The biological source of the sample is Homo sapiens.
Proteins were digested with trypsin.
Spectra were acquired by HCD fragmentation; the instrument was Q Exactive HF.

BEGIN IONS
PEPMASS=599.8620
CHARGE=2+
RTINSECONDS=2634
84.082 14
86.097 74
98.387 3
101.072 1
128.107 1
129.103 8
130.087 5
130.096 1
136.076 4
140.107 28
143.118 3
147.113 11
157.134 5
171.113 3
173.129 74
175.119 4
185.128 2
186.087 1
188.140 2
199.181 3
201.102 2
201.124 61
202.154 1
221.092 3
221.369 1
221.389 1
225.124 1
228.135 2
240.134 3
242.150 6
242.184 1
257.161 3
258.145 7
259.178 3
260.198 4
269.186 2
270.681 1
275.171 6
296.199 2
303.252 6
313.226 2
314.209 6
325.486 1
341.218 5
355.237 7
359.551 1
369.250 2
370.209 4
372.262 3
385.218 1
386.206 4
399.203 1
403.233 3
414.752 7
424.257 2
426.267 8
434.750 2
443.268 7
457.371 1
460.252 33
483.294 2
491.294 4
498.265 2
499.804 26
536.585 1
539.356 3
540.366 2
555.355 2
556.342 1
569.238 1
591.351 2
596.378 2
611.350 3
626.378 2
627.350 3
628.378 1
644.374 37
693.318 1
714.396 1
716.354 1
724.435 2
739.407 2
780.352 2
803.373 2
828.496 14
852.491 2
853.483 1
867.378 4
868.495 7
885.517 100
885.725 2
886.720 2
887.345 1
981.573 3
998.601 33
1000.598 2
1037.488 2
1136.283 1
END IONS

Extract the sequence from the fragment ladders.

Precursor record: m/z 599.8620 | charge 2+ | neutral mass 1197.709 Da.

y ions in order from the C-terminus, measured from water plus a proton (19.018):
y1 147.113: +128.095 = K
y2 275.171: +128.058 = Q
y3 403.233: +128.062 = Q
y4 460.252: +57.019 = G
y 644.374: +184.122 = possibly A + L/I
y 828.496: +184.122 = possibly A + L/I
y 885.517: +57.021 = G
y 998.601: +113.084 = L/I
Spacing between the final y ion and MH+: 200.12 = possibly L/I + S, or T + V

Reading the b ions from the N-terminus, with a proton (1.007) as the start:
b2 201.124: +200.117 = possibly L/I + S, or T + V
b3 314.209: +113.085 = L/I
b5 555.355: +241.146 = possibly L/I + Q

So far the sequence reads <200.117>LG<184.122><184.122>GQQK, with masses in place of the unread parts. Leu and Ile weigh the same, so both are written L.

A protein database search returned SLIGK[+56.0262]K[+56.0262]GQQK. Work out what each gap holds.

- SL: calculated 200.116, observed 200.117
- K[+56.0262]: calculated 184.121, observed 184.122
- K[+56.0262]: calculated 184.121, observed 184.122
The whole peptide comes to 1197.708 Da, against 1197.709 measured.

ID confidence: probable
Matched peaks: 84.082 is imm. K-NH3; 86.097 is imm. L/I; 101.072 is imm. Q; 129.103 is y1-H2O; 130.087 is y1-NH3; 143.118 is IG-CO internal; 147.113 is y1; 171.113 is IG internal; 173.129 is a2; 186.087 is GQ internal; 201.124 is b2; 242.150 is GK[+56.0262] internal; 257.161 is y2-H2O; 258.145 is y2-NH3; 275.171 is y2; 296.199 is b3-H2O; 314.209 is b3; 355.237 is IGK[+56.0262] internal; 369.250 is K[+56.0262]K[+56.0262] internal; 370.209 is K[+56.0262]GQ internal; 385.218 is y3-H2O; 386.206 is y3-NH3; 403.233 is y3; 414.752 is y6 2+; 434.750 is y7-NH3 2+; 460.252 is y4; 483.294 is GK[+56.0262]K[+56.0262]G internal; 491.294 is y8-NH3 2+; 498.265 is K[+56.0262]GQQ internal; 499.804 is y8 2+; 539.356 is IGK[+56.0262]K[+56.0262] internal; 555.355 is b5; 556.342 is y9 2+; 591.351 is parent-NH3 2+; 627.350 is y5-NH3; 644.374 is y5; 828.496 is y6; 868.495 is y7-NH3; 885.517 is y7; 981.573 is y8-NH3; 998.601 is y8